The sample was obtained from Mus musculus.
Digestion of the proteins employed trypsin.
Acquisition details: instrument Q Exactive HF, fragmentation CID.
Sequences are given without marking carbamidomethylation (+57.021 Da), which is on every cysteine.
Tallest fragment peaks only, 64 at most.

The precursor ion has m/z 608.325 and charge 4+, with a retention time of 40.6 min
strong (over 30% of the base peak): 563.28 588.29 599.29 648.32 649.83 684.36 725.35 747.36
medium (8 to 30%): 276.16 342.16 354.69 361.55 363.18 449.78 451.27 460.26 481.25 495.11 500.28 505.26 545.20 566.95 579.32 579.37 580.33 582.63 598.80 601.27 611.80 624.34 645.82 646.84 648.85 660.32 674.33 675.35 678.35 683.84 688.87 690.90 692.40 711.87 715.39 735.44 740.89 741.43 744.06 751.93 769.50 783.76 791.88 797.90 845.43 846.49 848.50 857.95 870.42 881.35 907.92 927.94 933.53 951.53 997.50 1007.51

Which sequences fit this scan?
1. SILHQITASLAVAEASLHFEHR, probability 0.99

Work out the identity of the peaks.
588.29  y_4
725.35  y_5
363.18  y_5++
563.28  y_9++
598.80  y_10++
648.32  y_11++
683.84  y_12++
744.06  y_20+++
451.27  b_4
579.32  b_5
692.40  b_6
951.53  b_9
675.35  y_12-NH3++
846.49  b_8-H2O
933.53  b_9-H2O

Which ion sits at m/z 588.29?
Ion: y_4. m/z: 588.29. Corresponds to the last 4 residues (FEHR), charge 1+.